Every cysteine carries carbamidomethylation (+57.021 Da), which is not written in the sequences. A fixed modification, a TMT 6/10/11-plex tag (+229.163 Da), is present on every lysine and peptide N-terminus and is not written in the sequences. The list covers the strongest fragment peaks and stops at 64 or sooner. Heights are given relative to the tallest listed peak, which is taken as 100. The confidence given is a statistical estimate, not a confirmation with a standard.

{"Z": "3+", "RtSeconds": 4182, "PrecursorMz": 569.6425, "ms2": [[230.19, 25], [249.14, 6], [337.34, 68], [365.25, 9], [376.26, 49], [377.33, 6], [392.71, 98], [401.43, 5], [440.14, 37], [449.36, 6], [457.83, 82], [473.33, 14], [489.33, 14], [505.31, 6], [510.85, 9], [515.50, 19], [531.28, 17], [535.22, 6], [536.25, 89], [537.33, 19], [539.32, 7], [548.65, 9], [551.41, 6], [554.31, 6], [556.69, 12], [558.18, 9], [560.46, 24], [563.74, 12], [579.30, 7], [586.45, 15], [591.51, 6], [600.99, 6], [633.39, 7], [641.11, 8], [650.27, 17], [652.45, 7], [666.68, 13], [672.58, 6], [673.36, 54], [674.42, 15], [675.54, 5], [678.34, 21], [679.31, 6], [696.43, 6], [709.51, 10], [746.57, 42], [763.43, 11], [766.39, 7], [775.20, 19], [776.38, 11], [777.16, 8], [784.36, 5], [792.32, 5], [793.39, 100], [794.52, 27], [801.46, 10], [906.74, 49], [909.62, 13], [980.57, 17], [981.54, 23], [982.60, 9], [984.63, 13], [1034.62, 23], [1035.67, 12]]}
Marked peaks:
376.26 → y1
536.25 → y2
673.36 → y3
337.34 → y3++
801.46 → y4
401.43 → y4++
457.83 → y5++
515.50 → y6++
531.28 → b3
678.34 → b4
793.39 → b5
1034.62 → b7
586.45 → b8++
666.68 → b9++
784.36 → y4-NH3
563.74 → p-H2O+++
377.33 → y1 isotope
537.33 → y2 isotope
674.42 → y3 isotope
679.31 → b4 isotope
794.52 → b5 isotope
1035.67 → b7 isotope
ID: LGMFN[+0.9840]IQHCK
Est. probability: 99%
Theoretical neutral mass: 1705.9050 Da
Precursor error: +0.4 ppm
Explained intensity: 52%
Protein match: Alpha-1-antitrypsin (SERPINA1, P01009)

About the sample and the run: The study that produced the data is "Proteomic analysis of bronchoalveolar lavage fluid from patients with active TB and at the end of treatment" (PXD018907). Origin (species): Homo sapiens. Recorded for this sample: material: bronchoalveolar lavage fluid supernatant; mixed groups: active TB pretreatment and end of treatment in one TMT set; extract: albumin and IgG depleted, C18 StageTip fractionated peptides; fraction: fraction 8. Enzyme: trypsin. Instrument used: Orbitrap Fusion Lumos. Fragmentation used: CID. Low-resolution MS/MS; allow 0.5 m/z on fragment masses.